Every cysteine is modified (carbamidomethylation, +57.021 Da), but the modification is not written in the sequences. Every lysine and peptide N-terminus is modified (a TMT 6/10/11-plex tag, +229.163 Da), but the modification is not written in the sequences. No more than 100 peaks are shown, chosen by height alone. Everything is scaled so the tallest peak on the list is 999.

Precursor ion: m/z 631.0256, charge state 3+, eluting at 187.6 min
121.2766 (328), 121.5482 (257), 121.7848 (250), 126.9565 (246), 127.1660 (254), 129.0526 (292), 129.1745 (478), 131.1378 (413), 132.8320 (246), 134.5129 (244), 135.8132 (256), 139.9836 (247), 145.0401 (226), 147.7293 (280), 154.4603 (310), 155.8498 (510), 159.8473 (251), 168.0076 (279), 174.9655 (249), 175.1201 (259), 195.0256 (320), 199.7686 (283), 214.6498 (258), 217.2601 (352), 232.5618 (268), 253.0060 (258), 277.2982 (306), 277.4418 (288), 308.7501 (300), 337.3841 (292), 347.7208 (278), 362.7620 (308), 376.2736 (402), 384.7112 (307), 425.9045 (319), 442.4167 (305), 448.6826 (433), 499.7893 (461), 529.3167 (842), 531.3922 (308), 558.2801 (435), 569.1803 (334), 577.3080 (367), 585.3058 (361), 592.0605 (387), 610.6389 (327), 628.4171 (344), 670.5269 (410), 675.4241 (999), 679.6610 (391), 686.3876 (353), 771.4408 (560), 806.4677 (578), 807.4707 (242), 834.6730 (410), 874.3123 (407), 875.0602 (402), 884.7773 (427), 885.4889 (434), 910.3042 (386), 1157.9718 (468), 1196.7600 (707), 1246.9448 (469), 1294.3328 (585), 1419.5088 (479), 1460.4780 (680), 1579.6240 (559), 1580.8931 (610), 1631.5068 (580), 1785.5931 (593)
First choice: LADLENLSMGLEK
P(correct): 99%
Chemical formula: C77[13C]8H145N17[15N]2O26S
Theoretical neutral mass: 1890.0538 Da
Bonds covered: 6 of 12
Stretches of unproven order: L1-D3, L4-E5, L7-S8, G10-E12
Peaks accounted for: y1 (376.2736), y4 (675.4241), y5 (806.4677), b3 (529.3167), b5 (771.4408), b6 (885.4889), reporter ion (131.1378), y5 iso1 (807.4707)

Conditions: The sample was obtained from Mytilus galloprovincialis. Sample conditions: run type: fraction series; material: gills; mixed conditions: control, solvent control (acetone) and TDCPP 10 µg/L at 7 and 28 days; extract: high pH reversed-phase peptide fraction; fraction: fraction 5. Peptides were generated by digestion with trypsin. MS used: LTQ Orbitrap Elite.